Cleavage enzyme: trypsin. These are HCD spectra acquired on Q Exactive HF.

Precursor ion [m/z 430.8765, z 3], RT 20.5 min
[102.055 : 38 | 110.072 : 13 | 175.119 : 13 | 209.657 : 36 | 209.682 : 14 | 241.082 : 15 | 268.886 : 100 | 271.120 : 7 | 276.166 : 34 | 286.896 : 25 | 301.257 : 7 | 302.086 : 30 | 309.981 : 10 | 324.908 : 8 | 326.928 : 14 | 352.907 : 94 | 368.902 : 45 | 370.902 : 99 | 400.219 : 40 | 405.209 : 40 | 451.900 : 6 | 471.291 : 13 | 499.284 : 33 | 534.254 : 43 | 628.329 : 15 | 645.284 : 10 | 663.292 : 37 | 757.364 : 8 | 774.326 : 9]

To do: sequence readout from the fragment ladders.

Precursor neutral mass is 1289.608 Da (m/z 430.8765, charge state 3+).

y series from the C-terminal end, starting value H2O + H+ (19.018):
y1 175.119: +156.101 = R
y2 276.166: +101.047 = T
y3 405.209: +129.043 = E
y4 534.254: +129.045 = E
y5 663.292: +129.038 = E
End of the y ladder to MH+: 627.32 = a gap that this step does not resolve

b ions read from the N-terminal end; the starting point is a proton (1.007):
b ion 400.219: +399.212 = a gap that this step does not resolve
b ion 499.284: +99.065 = V
b ion 628.329: +129.045 = E
b ion 757.364: +129.035 = E

Putting the steps together: (399.212 Da)VEEEETR. This is not a full sequence.

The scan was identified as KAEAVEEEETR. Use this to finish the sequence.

399.212: KAEA, 399.212 by calculation
Peptide mass: 1289.610 Da (calculated).

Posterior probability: 99%
Ions assigned:
ion	m/z
imm E	102.055
y1	175.119
y2	276.166
b4	400.219
y3	405.209
a5	471.291
b5	499.284
y4	534.254
b6	628.329
y5-H2O	645.284
y5	663.292
b7	757.364
y6-H2O	774.326